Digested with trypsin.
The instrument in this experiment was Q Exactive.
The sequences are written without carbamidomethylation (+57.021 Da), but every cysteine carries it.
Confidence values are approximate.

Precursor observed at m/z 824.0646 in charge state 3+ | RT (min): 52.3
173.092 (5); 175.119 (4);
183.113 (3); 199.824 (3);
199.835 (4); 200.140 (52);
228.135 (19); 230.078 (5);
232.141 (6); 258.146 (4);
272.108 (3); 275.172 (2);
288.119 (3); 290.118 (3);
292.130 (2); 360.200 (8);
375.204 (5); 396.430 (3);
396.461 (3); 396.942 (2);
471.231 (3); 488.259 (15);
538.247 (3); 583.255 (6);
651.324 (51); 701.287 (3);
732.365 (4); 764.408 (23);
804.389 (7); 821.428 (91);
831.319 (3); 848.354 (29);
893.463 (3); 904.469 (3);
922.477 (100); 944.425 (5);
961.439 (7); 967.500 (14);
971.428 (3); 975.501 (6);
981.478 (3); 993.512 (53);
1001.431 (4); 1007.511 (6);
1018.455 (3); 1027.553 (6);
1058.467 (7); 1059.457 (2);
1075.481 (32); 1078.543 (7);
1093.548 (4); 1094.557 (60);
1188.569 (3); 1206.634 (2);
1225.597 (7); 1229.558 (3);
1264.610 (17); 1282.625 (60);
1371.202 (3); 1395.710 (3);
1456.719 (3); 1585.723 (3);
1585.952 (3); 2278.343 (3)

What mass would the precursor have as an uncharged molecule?
2469.172 Da, which is the difference m/z − 1.00728 multiplied by 3.

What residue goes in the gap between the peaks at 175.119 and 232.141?
The separation is 57.022, consistent with glycine (G) at residue mass 57.021.

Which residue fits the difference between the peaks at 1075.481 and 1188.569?
A gap of 113.088 fits leucine or isoleucine (L/I), residue mass 113.084.

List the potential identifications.
NIFNKDNNDIGMTATGLYQQGR (secure)

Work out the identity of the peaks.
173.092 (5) internal-TA; 175.119 (4) y1;
183.113 (3) n/a; 199.824 (3) n/a;
199.835 (4) n/a; 200.140 (52) a2;
228.135 (19) b2; 230.078 (5) internal-DN;
232.141 (6) y2; 258.146 (4) n/a;
272.108 (3) internal-GMT-H2O; 275.172 (2) n/a;
288.119 (3) n/a; 290.118 (3) internal-GMT;
292.130 (2) internal-YQ; 360.200 (8) y3;
375.204 (5) b3; 396.430 (3) n/a;
396.461 (3) n/a; 396.942 (2) n/a;
471.231 (3) b4-H2O; 488.259 (15) y4;
538.247 (3) b9^2; 583.255 (6) n/a;
651.324 (51) y5; 701.287 (3) n/a;
732.365 (4) b6; 764.408 (23) y6;
804.389 (7) n/a; 821.428 (91) y7;
831.319 (3) n/a; 848.354 (29) n/a;
893.463 (3) n/a; 904.469 (3) y8-H2O;
922.477 (100) y8; 944.425 (5) n/a;
961.439 (7) n/a; 967.500 (14) n/a;
971.428 (3) n/a; 975.501 (6) y9-H2O;
981.478 (3) n/a; 993.512 (53) y9;
1001.431 (4) n/a; 1007.511 (6) n/a;
1018.455 (3) n/a; 1027.553 (6) n/a;
1058.467 (7) b9-NH3; 1059.457 (2) n/a;
1075.481 (32) b9; 1078.543 (7) n/a;
1093.548 (4) n/a; 1094.557 (60) y10;
1188.569 (3) b10; 1206.634 (2) n/a;
1225.597 (7) y11; 1229.558 (3) n/a;
1264.610 (17) y12-H2O; 1282.625 (60) y12;
1371.202 (3) n/a; 1395.710 (3) y13;
1456.719 (3) n/a; 1585.723 (3) n/a;
1585.952 (3) n/a; 2278.343 (3) n/a